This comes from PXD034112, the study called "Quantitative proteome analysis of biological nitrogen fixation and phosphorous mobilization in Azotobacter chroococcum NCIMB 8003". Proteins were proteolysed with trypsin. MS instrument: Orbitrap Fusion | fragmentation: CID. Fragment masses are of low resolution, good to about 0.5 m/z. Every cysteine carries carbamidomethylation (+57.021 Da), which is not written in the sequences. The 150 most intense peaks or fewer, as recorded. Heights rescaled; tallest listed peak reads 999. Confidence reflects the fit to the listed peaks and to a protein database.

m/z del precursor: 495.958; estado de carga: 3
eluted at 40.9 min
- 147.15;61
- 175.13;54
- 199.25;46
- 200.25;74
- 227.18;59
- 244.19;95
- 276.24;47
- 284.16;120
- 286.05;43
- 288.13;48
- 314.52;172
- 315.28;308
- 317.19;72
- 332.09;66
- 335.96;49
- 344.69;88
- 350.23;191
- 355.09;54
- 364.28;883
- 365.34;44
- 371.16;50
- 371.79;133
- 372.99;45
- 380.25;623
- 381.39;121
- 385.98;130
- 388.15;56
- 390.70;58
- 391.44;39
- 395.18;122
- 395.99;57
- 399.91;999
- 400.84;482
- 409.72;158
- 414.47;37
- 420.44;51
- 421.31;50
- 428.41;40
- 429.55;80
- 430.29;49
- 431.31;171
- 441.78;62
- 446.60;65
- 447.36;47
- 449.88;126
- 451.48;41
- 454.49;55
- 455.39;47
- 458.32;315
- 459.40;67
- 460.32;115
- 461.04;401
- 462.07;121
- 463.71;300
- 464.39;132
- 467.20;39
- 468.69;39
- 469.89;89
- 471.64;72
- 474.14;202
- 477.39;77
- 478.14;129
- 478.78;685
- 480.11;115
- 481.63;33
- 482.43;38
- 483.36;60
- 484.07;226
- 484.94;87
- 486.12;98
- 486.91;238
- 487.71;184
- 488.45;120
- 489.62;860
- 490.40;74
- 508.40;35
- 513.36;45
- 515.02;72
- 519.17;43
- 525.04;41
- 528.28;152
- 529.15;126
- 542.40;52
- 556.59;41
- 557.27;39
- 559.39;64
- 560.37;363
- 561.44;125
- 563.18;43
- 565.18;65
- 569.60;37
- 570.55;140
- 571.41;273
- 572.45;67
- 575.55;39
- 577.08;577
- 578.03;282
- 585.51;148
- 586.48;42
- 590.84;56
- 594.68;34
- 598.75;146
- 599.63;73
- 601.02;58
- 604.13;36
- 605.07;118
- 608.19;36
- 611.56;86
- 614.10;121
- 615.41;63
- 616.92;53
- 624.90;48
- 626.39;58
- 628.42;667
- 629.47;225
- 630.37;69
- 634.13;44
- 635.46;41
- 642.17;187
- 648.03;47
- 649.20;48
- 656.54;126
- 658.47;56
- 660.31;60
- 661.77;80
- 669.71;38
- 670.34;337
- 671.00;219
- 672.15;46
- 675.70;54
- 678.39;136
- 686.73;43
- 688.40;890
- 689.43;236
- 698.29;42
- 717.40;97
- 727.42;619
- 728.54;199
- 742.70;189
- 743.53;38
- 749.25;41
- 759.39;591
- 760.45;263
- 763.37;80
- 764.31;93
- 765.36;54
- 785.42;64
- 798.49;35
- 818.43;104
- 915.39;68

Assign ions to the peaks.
{"147.15": "y1", "431.31": "y4", "560.37": "y5", "688.40": "y6", "344.69": "y6²⁺", "759.39": "y7", "380.25": "y7²⁺", "244.19": "b2", "628.42": "b6", "727.42": "b7", "364.28": "b7²⁺", "798.49": "b8", "399.91": "b8²⁺", "463.71": "b9²⁺", "528.28": "b10²⁺", "585.51": "b11²⁺", "614.10": "b12²⁺", "670.34": "b13²⁺", "458.32": "b4 or y9²⁺", "571.41": "b5 or y11²⁺", "561.44": "y5 isotope", "629.47": "b6 isotope", "689.43": "y6 isotope", "728.54": "b7 isotope", "760.45": "y7 isotope"}

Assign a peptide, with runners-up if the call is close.
#1 RSTLLGVAQENGIK (prob. 99%)

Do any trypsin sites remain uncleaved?
1 found, after R1.

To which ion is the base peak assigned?
m/z 399.91 represents b8²⁺, namely the first 8 residues (RSTLLGVA), charge 2+.

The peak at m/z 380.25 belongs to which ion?
Identity of m/z 380.25: y7²⁺ - the last 7 residues (AQENGIK), charge 2+.